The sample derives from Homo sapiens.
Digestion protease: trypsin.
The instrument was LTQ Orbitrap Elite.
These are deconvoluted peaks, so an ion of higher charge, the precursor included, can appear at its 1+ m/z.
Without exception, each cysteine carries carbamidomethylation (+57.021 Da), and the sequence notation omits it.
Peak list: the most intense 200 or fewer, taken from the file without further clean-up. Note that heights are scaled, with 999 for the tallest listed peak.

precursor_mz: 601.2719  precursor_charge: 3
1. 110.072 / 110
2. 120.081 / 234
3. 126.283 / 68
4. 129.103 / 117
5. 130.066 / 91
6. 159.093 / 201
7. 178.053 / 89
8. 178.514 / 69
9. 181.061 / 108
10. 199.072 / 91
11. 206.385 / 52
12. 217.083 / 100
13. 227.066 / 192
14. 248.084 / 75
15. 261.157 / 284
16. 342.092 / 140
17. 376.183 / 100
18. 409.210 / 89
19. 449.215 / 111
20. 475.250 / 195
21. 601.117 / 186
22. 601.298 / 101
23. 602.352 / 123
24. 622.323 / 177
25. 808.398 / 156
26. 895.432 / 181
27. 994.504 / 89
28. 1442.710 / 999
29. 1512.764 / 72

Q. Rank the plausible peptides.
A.
1. EDDPDVHVSWFVDNK, high

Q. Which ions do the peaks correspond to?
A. 1442.710 = y12 | 261.157 = y2 | 120.081 = F immonium | 159.093 = W immonium | 475.250 = y4 | 227.066 = b2-H2O | 895.432 = y7 | 622.323 = y5 | 808.398 = y6 | 342.092 = b3-H2O | 129.103 = y1-H2O | 449.215 = PDVH internal | 110.072 = H immonium | 217.083 = a2 | 376.183 = y3 | 994.504 = y8